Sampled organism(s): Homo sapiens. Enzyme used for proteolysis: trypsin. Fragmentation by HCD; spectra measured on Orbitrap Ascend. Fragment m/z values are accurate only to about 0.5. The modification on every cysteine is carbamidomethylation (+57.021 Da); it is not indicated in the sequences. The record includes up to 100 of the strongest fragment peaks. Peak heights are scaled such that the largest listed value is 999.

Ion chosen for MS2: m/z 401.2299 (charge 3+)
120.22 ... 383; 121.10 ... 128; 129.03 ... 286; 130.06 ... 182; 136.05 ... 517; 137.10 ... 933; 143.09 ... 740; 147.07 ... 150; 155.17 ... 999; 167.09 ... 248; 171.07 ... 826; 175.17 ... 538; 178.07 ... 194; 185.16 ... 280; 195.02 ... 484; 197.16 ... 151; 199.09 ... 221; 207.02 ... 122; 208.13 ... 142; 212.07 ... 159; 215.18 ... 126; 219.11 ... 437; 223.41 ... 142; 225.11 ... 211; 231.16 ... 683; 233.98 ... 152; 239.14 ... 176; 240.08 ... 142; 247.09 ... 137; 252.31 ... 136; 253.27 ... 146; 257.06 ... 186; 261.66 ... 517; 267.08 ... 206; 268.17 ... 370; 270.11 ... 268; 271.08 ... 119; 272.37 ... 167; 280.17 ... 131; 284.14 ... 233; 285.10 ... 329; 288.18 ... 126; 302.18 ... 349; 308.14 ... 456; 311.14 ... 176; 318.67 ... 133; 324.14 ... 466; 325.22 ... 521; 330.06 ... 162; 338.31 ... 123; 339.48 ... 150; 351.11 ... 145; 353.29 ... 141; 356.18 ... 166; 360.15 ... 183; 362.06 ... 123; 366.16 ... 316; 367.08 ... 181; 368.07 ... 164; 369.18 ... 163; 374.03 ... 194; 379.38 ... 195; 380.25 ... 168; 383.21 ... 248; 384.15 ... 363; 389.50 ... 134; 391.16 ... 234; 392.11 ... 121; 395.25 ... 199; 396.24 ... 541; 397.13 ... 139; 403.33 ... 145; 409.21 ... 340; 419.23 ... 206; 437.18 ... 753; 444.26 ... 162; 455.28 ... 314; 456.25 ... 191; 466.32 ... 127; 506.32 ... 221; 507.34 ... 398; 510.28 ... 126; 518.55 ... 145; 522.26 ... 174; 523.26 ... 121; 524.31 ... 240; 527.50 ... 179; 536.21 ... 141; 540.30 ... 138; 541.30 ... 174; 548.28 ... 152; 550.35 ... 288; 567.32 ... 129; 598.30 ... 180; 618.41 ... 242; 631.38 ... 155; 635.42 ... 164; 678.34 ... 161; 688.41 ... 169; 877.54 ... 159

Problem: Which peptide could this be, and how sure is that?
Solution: LGHELQQAGLK[Label:13C(6)15N(2)] (99%)

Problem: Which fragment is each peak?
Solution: 155.17 y1; 268.17 y2; 325.22 y3; 396.24 y4; 524.31 y5; 383.21 y7(2+); 171.07 b2; 308.14 b3; 437.18 b4; 219.11 b4(2+); 550.35 b5; 678.34 b6; 137.10 y1-H2O; 143.09 a2; 280.17 a3; 397.13 y4 13C

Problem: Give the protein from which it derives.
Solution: Nuclear mitotic apparatus protein 1 (NUMA1, Q14980), residues 1655 to 1665.